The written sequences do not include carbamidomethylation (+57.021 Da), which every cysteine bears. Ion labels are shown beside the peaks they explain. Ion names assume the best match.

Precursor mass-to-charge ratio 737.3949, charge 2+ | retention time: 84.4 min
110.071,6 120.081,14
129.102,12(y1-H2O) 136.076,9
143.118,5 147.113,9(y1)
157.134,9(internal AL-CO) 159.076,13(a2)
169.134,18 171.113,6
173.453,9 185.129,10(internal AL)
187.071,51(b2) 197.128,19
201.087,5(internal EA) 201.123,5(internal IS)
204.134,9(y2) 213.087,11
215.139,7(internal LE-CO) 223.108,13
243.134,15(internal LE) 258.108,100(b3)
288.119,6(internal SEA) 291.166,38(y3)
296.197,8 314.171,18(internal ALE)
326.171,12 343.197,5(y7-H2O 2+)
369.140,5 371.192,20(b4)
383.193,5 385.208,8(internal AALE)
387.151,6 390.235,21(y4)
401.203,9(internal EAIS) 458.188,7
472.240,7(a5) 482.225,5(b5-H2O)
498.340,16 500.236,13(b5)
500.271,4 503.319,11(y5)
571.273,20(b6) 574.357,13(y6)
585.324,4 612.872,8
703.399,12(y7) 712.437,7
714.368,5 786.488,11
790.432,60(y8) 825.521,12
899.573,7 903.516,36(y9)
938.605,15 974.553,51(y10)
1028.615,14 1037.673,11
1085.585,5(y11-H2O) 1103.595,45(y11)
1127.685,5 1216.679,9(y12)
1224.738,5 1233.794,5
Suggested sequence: DAALEAISEALVSGK 99%
Formula: C63H108N16O24; Theoretical neutral mass: 1472.7722 Da; Share of listed intensity explained: 70%; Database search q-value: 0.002; Protein: DNA-binding protein HU-beta (hup, A0AA86ALK1); Residues: 26-40; Taxon: Sulfurospirillum multivorans; Precursor neutral mass: 1472.775 Da; Termini: one end was not made by the enzyme

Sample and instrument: Species in the dataset: Sulfurospirillum multivorans and Sulfurospirillum cavolei NBRC 109482. Sample details: material: cells; extract: crude extract, short SDS gel cleanup. Peptides were generated by digestion with trypsin. Fragment spectra were generated by HCD and measured on Orbitrap Fusion.